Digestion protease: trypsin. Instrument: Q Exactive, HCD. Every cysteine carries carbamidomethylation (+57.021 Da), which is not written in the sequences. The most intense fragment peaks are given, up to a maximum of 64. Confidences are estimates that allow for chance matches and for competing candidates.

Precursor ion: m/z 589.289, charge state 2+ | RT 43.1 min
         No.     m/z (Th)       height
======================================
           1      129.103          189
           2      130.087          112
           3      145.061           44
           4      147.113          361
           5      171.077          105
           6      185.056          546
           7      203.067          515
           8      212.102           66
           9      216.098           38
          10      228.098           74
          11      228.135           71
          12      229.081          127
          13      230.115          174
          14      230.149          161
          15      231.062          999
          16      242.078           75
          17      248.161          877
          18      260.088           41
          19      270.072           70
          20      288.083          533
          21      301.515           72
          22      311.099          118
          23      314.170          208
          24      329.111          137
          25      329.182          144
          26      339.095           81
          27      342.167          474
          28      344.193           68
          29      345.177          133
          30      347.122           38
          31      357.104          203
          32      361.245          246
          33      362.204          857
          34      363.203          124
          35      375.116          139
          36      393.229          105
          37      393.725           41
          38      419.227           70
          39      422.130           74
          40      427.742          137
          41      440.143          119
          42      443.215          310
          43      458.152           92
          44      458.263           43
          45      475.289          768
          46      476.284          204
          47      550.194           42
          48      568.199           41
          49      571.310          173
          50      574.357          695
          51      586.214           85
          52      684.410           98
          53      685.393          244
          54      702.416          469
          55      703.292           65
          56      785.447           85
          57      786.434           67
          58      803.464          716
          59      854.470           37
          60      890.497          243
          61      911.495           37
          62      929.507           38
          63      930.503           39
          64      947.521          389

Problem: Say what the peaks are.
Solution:
| m/z | ion |
|---|---|
| 147.113 | y1 |
| 248.161 | y2 |
| 362.204 | y3 |
| 475.289 | y4 |
| 574.357 | y5 |
| 702.416 | y6 |
| 803.464 | y7 |
| 890.497 | y8 |
| 947.521 | y9 |
| 231.062 | b2 |
| 288.083 | b3 |
| 375.116 | b4 |
| 703.292 | b7 |
| 129.103 | y1-H2O |
| 130.087 | y1-NH3 |
| 230.149 | y2-H2O |
| 344.193 | y3-H2O |
| 345.177 | y3-NH3 |
| 458.263 | y4-NH3 |
| 684.410 | y6-H2O |
| 685.393 | y6-NH3 |
| 785.447 | y7-H2O |
| 786.434 | y7-NH3 |
| 393.229 | y7-H2O(2+) |
| 393.725 | y7-NH3(2+) |
| 929.507 | y9-H2O |
| 270.072 | b3-H2O |
| 357.104 | b4-H2O |
| 458.152 | b5-H2O |
| 586.214 | b6-H2O |
| 203.067 | a2 |
| 260.088 | a3 |
| 347.122 | a4 |
| 145.061 | int GS |
| 212.102 | int TQ-H2O |
| 216.098 | int NT |
| 228.135 | int QV |
| 230.115 | int TQ |
| 329.182 | int TQV |
| 930.503 | y9-H2O isotope |

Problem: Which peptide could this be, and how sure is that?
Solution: DDGSTQVINTK - confident, 99%

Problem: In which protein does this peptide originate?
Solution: Dihydrolipoyl dehydrogenase (RCJMB04_3f8, Q5ZM32, Gallus gallus), residues 166 to 176; the same sequence is also encoded elsewhere (other genes: 1).

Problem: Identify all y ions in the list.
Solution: y1, y2, y3, y4, y5, y6, y7, y8 and y9.

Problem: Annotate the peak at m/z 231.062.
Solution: m/z 231.062 represents b2, namely the first 2 residues (DD), charge 1+.